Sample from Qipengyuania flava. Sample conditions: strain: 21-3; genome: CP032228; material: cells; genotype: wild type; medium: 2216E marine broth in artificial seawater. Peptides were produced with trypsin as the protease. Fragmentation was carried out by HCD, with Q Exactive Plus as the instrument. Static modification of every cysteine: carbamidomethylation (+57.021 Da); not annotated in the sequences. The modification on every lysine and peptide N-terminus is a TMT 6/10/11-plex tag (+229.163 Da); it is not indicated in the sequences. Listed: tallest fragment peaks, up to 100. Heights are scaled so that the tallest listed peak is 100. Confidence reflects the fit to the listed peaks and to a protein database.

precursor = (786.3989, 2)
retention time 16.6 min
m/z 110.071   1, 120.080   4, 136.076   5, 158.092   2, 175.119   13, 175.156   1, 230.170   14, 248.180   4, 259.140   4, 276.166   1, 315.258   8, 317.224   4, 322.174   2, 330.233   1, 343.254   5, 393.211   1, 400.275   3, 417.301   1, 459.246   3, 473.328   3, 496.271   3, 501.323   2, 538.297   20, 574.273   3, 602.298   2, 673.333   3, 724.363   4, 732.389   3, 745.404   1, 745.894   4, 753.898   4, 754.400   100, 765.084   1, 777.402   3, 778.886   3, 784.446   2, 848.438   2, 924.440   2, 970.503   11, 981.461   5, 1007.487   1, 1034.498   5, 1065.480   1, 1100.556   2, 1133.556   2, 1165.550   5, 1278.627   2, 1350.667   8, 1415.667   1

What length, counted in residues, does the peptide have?
Peptide length = 12 residues.

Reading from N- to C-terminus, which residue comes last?
R (arginine).

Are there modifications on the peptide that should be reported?
Yes: oxidation on M4.

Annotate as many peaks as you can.
| m/z | ion |
|---|---|
| 175.12 | y1 +R |
| 276.17 | y2 +T |
| 538.30 | y4 +YV |
| 724.36 | y6 +AD |
| 924.44 | y8 +AE |
| 343.25 | b1 +L |
| 400.28 | b2 +G |
| 501.32 | b3 +T |
| 848.44 | b6 +M[Oxidation]AE |
| 1034.50 | b8 +AD |
| 158.09 | y1-NH3 |
| 259.14 | y2-NH3 |
| 1165.55 | y11-CH4SO |
| 970.50 | b8-CH4SO |
| 1278.63 | b10-H2O |
| 315.26 | a1 |
| 473.33 | a3 |
| 754.40 | p-CH4SO++ |
| 136.08 | immonium Y |
| 230.17 | whole tag |

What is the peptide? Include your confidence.
1) LGTM[Oxidation]AEADYVTR | almost certain, 99%

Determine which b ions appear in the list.
b1, b2, b3, b6 and b8.